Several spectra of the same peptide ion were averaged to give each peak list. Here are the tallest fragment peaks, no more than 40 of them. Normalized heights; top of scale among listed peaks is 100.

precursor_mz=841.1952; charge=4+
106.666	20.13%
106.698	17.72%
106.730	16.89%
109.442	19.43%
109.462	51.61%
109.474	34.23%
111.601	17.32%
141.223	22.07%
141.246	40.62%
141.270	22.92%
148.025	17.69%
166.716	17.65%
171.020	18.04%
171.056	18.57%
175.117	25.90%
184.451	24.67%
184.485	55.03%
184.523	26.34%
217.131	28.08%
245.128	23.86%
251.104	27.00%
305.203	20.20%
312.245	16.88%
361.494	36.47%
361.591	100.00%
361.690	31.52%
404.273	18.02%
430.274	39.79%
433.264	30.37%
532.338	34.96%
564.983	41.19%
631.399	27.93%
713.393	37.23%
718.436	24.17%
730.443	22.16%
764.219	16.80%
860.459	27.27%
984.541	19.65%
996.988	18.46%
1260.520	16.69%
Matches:
- [iTRAQ8plex]-QVVSLC[Carbamidomethyl]QAPFLLDDPNVGMIFPADAIAR (probable, 90%)
Elemental formula: C144[13C]7H241N38[15N]O43S2
Share of listed intensity explained: 22%
Species: Arabidopsis thaliana
Assigned peaks:
| m/z | ion |
|---|---|
| 430.274 | y4+ |
| 713.393 | y7+ |
| 532.338 | b2+ |
| 433.264 | b1+ |
| 631.399 | b3+ |
| 860.459 | y8+ |
| 175.117 | y1+ |
| 718.436 | b4+ |

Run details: Sample source (organism): Arabidopsis thaliana. Fragmentation mode: HCD.